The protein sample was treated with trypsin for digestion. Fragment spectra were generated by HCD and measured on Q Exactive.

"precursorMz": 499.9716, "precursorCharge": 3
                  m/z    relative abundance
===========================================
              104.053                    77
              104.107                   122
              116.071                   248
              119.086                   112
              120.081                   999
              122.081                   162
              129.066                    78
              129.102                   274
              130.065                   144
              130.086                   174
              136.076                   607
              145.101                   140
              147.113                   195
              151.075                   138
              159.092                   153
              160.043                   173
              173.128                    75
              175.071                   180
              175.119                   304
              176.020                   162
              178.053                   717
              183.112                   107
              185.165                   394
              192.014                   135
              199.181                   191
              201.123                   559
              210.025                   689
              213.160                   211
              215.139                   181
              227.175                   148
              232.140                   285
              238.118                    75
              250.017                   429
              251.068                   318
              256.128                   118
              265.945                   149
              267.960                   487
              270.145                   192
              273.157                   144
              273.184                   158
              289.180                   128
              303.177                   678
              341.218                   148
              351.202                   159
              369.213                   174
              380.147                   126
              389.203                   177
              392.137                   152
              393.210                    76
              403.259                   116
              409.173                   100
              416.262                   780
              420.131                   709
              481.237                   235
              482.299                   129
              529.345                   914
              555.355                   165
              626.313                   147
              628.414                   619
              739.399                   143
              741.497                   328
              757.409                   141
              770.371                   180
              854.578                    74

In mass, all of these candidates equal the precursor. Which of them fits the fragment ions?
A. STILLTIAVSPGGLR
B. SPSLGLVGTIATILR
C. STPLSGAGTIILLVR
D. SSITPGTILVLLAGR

D, which is SSITPGTILVLLAGR. A count of matched b and y ions gives 1 for A, 1 for B, 1 for C and 12 for D.

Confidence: near certain
Ion assignments:
b(2) 175.071
y(1) 175.119
y(2) 232.140
int(TPG-H2O) 238.118
int(TPG) 256.128
b(3)-H2O 270.145
y(3) 303.177
int(ITPG) 369.213
b(4) 389.203
y(4) 416.262
int(PGTIL) 482.299
y(5) 529.345
y(11) 2+ 555.355
b(7)-H2O 626.313
y(6) 628.414
b(8)-H2O 739.399
y(7) 741.497
b(8) 757.409
y(8) 854.578